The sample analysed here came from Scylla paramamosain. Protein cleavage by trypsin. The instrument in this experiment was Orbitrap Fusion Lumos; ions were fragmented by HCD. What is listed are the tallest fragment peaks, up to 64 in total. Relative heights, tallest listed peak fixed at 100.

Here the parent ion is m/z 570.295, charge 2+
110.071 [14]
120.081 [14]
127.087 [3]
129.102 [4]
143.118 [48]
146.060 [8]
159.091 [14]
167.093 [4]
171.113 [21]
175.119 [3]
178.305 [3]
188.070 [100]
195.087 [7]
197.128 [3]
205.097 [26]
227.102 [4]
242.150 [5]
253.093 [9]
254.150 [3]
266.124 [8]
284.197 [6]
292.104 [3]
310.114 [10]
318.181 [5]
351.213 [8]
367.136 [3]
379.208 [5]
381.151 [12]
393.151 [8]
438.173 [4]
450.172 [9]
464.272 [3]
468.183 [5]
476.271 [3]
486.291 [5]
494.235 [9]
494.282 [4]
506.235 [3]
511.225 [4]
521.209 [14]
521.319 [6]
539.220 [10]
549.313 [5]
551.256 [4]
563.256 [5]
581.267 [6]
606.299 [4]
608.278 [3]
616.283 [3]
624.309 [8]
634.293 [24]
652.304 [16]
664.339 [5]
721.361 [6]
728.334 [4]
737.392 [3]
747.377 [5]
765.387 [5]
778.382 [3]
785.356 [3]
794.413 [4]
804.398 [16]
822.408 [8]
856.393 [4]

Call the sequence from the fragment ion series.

Precursor record: m/z 570.295 | charge 2+ | neutral mass 1138.575 Da.

y series, reading in from the C-terminus, initial value water plus a proton (19.018):
y1 205.097: +186.079 = W
y2 318.181: +113.084 = L/I
y? 728.334: +410.153 = an unassigned stretch
y? 785.356: +57.022 = G
y? 856.393: +71.037 = A
Step from the last y ion to MH+: 283.19 = an unassigned stretch

Here is the b series, read from the N-terminus and starting from a proton (1.007):
b2 171.113: +170.106 = tentatively A + V, or G + L/I, order unknown
b3 284.197: +113.084 = L/I
b? 549.313: +265.116 = tentatively H + Q, order unknown
b? 664.339: +115.026 = D
b? 721.361: +57.022 = G
b? 822.408: +101.047 = T
Subtract the last b ion from the whole peptide (MH+, less water): 299.16 = tentatively L/I + W, order unknown

b 549.313 plus y 728.334 differs from the neutral mass plus two protons by 137.06 = H

From these steps alone: <gap 170.106>LAGHDGTLW. L = Leu or Ile.

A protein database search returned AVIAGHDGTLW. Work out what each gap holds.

The gap of 170.106 is AV, calculated 170.106.
The peptide's calculated mass is 1138.577 Da.

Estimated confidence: confident, 99%
Explained peaks: 143.118 a2 | 205.097 y1 | 171.113 b2 | 804.398 b9-H2O | 110.071 imm. H | 159.091 imm. W | 381.151 internal AGHD | 310.114 internal GHD | 822.408 b9 | 266.124 internal AGH | 721.361 b8 | 521.319 a6 | 284.197 b3 | 242.150 internal IAG | 664.339 b7 | 379.208 internal IAGH | 549.313 b6 | 318.181 y2 | 856.393 y8 | 794.413 a9 | 728.334 y6 | 367.136 internal GHDG | 785.356 y7